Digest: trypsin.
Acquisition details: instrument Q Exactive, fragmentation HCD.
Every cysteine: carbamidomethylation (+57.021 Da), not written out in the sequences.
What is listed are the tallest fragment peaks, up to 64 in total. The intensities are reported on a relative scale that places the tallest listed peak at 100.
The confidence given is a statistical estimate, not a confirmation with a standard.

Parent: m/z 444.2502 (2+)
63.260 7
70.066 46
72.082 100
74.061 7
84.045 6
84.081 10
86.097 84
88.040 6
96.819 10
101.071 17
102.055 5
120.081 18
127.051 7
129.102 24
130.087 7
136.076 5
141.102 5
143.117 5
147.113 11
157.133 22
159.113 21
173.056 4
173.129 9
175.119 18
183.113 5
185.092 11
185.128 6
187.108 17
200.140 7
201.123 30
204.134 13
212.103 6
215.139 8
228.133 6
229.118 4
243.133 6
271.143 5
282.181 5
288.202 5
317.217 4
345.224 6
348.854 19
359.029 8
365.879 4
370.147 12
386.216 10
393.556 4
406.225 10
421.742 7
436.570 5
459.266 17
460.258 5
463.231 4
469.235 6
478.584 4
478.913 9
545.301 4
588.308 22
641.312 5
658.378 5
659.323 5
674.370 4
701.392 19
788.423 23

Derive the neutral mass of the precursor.
886.486 Da, where the mass equals 2 times (m/z − 1.00728).

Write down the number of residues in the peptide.
8 residues in total.

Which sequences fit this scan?
- VSLENGLR (99%)

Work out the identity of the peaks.
imm(V) = 72.082, imm(E-H2O) = 84.045, imm(L/I) = 86.097, imm(E) = 102.055, a2 = 159.113, internal SL-CO = 173.129, y1 = 175.119, internal SL-H2O = 183.113, b2 = 187.108, internal SL = 201.123, internal LE-CO = 215.139, internal LE = 243.133, b3-H2O = 282.181, y2 = 288.202, y3 = 345.224, y4 = 459.266, y5 = 588.308, y6 = 701.392, y7 = 788.423

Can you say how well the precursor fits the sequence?
m/z (calc) = 444.2509; error = -1.6 ppm.